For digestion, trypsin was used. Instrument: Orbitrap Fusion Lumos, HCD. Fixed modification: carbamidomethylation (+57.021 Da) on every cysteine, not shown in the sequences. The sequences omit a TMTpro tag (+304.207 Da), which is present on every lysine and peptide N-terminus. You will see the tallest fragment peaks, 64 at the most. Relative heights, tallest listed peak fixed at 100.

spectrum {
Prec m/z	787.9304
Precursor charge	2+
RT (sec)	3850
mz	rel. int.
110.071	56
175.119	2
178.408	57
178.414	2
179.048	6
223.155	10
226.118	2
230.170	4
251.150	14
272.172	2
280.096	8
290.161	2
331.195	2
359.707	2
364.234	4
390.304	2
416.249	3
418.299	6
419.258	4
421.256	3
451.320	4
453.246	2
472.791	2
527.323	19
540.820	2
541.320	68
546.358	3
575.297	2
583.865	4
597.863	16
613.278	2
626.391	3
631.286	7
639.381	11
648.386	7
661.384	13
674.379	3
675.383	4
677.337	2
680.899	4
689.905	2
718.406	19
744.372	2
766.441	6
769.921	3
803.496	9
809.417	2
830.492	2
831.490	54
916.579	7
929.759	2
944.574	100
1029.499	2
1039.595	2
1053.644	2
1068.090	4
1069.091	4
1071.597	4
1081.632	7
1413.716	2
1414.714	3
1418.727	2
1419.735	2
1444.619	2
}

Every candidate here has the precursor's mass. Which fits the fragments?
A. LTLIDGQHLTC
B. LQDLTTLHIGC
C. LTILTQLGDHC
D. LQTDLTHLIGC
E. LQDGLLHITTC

LQDGLLHITTC, option E. b and y ions matched: 4 for A, 5 for B, 2 for C, 4 for D and 15 for E.

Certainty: almost certain, 99%
Identified fragments:
Imm-H	110.07
y1	179.05
LH-CO internal	223.16
LH internal	251.15
y2	280.10
LLH internal	364.23
a1	390.30
b1	418.30
GLLH internal	421.26
HITT internal	453.25
b7²⁺	541.32
b2	546.36
b8²⁺	597.86
y5-H2O	613.28
y5	631.29
b9-H2O²⁺	639.38
b9²⁺	648.39
b3	661.38
b10-H2O²⁺	689.91
b4	718.41
y6	744.37
a5	803.50
b5	831.49
a6	916.58
b6	944.57
y9	1029.50
a7	1053.64
b7	1081.63